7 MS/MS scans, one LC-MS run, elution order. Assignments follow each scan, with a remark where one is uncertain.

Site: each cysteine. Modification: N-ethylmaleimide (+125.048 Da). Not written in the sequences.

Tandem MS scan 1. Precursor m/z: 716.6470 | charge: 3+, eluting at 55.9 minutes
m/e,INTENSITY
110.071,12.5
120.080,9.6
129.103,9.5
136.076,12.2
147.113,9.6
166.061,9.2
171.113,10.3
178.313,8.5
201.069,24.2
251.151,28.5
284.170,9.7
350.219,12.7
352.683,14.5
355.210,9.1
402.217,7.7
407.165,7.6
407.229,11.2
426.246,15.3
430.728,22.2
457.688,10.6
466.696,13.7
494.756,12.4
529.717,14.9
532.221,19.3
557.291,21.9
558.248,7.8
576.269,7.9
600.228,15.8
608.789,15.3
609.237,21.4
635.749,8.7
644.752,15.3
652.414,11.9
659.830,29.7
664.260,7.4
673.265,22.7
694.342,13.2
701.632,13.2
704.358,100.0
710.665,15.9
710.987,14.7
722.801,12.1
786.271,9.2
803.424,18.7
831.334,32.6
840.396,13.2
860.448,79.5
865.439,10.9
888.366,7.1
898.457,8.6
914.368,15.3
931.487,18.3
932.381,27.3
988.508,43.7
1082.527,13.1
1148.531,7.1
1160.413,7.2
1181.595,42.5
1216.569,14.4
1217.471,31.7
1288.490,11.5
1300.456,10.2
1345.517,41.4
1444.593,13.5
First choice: RECP[Oxidation]SDTCGAGVFMAAHK via the M+2 peak
Est. probability: 90%
Modifications: oxidation on P4
Share of listed intensity explained: 39%
Fragment assignments: 110.071 is imm H, 120.080 is imm F, 129.103 is y1-H2O, 147.113 is y1, 284.170 is y2, 352.683 is y6 2+, 355.210 is y3, 402.217 is y7 2+, 426.246 is y4, 430.728 is y8 2+, 494.756 is y10 2+, 557.291 is y5, 608.789 is y11 2+, 704.358 is y6, 803.424 is y7, 860.448 is y8, 931.487 is y9, 988.508 is y10, 1216.569 is y11

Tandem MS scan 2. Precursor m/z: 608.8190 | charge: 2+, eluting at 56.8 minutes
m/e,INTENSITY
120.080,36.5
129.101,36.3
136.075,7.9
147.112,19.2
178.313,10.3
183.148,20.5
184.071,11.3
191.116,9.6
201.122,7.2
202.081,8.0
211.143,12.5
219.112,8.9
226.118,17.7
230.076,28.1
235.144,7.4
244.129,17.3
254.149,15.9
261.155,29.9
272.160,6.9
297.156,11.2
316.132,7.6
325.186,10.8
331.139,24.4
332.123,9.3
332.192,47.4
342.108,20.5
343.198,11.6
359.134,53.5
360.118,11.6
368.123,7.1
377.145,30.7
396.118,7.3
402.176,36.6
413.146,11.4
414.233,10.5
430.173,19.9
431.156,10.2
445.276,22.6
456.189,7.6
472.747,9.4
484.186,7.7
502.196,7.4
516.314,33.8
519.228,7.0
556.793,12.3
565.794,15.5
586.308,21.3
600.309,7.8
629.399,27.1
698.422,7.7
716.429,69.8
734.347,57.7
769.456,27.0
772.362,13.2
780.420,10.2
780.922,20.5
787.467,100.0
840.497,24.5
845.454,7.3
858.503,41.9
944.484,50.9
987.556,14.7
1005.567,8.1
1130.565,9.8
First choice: ND[Dehydrated]FAASLAIANK
Est. probability: 35%
Close rivals: something else, probability 65%
Fragment assignments: 120.080 is imm F, 129.101 is y1-H2O, 147.112 is y1, 184.071 is a2, 191.116 is FA-CO internal, 201.122 is SL internal, 219.112 is FA internal, 244.129 is y2-NH3, 254.149 is ASL-H2O internal, 261.155 is y2, 272.160 is ASL internal, 331.139 is a3, 332.192 is y3, 342.108 is b3-NH3, 343.198 is AASL internal, 359.134 is b3, 402.176 is a4, 413.146 is b4-NH3, 430.173 is b4, 445.276 is y4, 484.186 is b5-NH3, 516.314 is y5, 600.309 is p-NH3 2+, 629.399 is y6, 698.422 is y7-H2O, 716.429 is y7, 769.456 is y8-H2O, 772.362 is b8, 787.467 is y8, 840.497 is y9-H2O, 858.503 is y9, 987.556 is y10-H2O, 1005.567 is y10

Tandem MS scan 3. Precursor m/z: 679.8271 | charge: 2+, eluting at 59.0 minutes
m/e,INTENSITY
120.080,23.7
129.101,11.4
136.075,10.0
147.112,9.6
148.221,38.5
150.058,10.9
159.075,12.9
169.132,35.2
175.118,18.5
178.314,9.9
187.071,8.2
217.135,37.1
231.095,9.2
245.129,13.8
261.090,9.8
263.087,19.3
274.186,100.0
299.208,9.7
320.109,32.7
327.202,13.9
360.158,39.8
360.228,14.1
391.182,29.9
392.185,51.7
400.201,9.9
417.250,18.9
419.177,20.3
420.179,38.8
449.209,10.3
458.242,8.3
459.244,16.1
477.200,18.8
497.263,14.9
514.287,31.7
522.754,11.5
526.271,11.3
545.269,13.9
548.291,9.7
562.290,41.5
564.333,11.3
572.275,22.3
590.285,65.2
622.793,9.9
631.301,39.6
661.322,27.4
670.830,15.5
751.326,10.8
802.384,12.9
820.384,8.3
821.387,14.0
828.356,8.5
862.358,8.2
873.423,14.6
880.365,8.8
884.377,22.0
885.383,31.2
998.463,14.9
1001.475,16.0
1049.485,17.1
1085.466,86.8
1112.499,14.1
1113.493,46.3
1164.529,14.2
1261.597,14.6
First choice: PPYQAFEHDVR
Est. probability: 99%
Modifications: none
Share of listed intensity explained: 28%
Specificity: one end was not made by the enzyme
Fragment assignments: 120.080 is imm F, 136.075 is imm Y, 175.118 is y1, 274.186 is y2, 526.271 is y4, 622.793 is y10-NH3 2+, 631.301 is y10 2+, 670.830 is p-H2O 2+, 802.384 is y6, 873.423 is y7, 1001.475 is y8, 1085.466 is b9, 1164.529 is y9, 1261.597 is y10

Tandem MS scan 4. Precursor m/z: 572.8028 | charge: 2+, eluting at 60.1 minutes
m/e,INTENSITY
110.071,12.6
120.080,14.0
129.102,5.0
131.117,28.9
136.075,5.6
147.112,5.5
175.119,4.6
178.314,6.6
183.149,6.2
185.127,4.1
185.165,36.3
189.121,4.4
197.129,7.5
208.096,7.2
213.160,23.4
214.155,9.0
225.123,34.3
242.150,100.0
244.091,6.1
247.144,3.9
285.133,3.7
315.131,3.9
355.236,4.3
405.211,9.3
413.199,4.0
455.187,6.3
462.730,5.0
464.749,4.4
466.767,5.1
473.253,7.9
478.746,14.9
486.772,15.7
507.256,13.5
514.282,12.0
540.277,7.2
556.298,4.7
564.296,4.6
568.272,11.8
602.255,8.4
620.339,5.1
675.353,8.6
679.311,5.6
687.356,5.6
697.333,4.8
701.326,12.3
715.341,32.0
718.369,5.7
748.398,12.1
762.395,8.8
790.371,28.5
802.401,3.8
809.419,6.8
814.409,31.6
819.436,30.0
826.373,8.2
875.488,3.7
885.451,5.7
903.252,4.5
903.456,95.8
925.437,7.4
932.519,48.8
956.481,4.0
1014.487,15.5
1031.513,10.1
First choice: IQIDTTHFVA
Est. probability: 99%
Modifications: none
Share of listed intensity explained: 48%
Specificity: one end was not made by the enzyme
Fragment assignments: 110.071 is imm H, 120.080 is imm F, 189.121 is y2, 214.155 is a2, 225.123 is b2-NH3, 242.150 is b2, 247.144 is FV internal, 285.133 is HF internal, 355.236 is b3, 405.211 is b7 2+, 455.187 is DTTH internal, 473.253 is y4, 478.746 is b8 2+, 507.256 is y9-H2O 2+, 564.296 is p-NH3 2+, 675.353 is y6, 790.371 is y7, 809.419 is b7, 885.451 is y8-H2O, 903.456 is y8, 956.481 is b8, 1014.487 is y9-NH3, 1031.513 is y9

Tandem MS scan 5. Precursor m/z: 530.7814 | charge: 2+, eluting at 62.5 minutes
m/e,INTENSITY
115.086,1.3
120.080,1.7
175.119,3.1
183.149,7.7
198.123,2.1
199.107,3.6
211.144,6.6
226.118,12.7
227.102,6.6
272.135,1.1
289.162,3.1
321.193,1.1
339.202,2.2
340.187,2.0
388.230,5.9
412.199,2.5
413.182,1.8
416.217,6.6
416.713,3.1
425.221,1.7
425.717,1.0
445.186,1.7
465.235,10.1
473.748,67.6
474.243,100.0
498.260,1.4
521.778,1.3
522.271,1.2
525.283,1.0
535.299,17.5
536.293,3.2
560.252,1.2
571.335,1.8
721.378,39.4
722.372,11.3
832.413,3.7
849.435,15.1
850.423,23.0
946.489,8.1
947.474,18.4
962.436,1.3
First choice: IPQ[Deamidated]WFVNR
Est. probability: 90%
Close rivals: IPQWFVNR via the M+1 peak, probability 5%
The 1 Da shift has two readings: isotope or deamidation.
Modifications: deamidation on Q3
Share of listed intensity explained: 61%
Fragment assignments (top candidate): 120.080 is imm F, 175.119 is y1, 183.149 is a2, 199.107 is PQ[Deamidated]-CO internal, 211.144 is b2, 227.102 is PQ[Deamidated] internal, 272.135 is y2-NH3, 289.162 is y2, 340.187 is b3, 388.230 is y3, 413.182 is PQ[Deamidated]W internal, 425.717 is y6 2+, 474.243 is y7 2+, 521.778 is p-H2O 2+, 522.271 is p-NH3 2+, 535.299 is y4, 560.252 is PQ[Deamidated]WF internal, 721.378 is y5, 850.423 is y6, 947.474 is y7

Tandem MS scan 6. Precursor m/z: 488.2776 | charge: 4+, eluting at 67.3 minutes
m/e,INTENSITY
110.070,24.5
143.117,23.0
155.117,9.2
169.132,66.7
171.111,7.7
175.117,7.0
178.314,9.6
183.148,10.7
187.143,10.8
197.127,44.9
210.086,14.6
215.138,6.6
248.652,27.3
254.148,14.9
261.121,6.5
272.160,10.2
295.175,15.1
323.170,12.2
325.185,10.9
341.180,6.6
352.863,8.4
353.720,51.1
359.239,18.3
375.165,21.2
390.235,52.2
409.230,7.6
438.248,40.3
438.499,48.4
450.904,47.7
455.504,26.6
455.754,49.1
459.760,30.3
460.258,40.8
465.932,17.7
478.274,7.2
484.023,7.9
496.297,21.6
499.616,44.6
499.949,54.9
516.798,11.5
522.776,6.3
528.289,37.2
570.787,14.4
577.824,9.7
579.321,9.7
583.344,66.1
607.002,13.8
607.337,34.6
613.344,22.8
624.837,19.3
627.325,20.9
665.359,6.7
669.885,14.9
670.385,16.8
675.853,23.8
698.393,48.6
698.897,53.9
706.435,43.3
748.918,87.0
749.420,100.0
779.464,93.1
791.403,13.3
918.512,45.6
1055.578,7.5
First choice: LST[Dehydrated]GITGLAVHPDPLHALR
Est. probability: 55%
Close rivals: LS[Dehydrated]TGITGLAVHPDPLHALR, probability 30%; something else, probability 15%
Same sequence; the site is what is uncertain.
Fragment assignments (top candidate): 110.070 is imm H, 175.117 is y1, 248.652 is y4 2+, 254.148 is T[Dehydrated]GI internal, 272.160 is GIT internal, 323.170 is b4-H2O, 341.180 is b4, 353.720 is y6 2+, 359.239 is y3, 409.230 is y11 3+, 438.248 is y17 4+, 438.499 is y17 4+ iso1, 459.760 is y8 2+, 465.932 is y13 3+, 484.023 is p-NH3 4+, 496.297 is y4, 499.616 is y14 3+, 499.949 is y14 3+ iso1, 516.798 is b11 2+, 528.289 is y9 2+, 577.824 is y10 2+, 613.344 is y11 2+, 669.885 is y12 2+, 670.385 is y12 2+ iso1, 698.393 is y13 2+, 698.897 is y13 2+ iso1, 706.435 is y6, 748.918 is y14 2+, 749.420 is y14 2+ iso1, 918.512 is y8, 1055.578 is y9

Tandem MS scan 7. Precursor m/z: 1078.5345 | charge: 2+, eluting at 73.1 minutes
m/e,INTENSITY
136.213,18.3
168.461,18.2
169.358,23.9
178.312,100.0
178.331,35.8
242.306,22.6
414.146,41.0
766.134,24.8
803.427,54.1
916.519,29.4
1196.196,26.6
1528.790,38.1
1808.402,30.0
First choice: CANLTNAQDLAIAENAALSK
Est. probability: 60%
Close rivals: something else, probability 40%
Fragment assignments: 414.146 is b3, 803.427 is y8, 916.519 is y9, 1528.790 is y15

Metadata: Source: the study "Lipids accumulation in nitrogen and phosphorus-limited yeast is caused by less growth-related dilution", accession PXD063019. The study covers Yarrowia lipolytica and Rhodotorula toruloides. Sample details: strain: IFO0880; material: cells; method: label-free data-dependent acquisition, Orbitrap Fusion Lumos. Proteins were proteolysed with trypsin. Fragmented by HCD.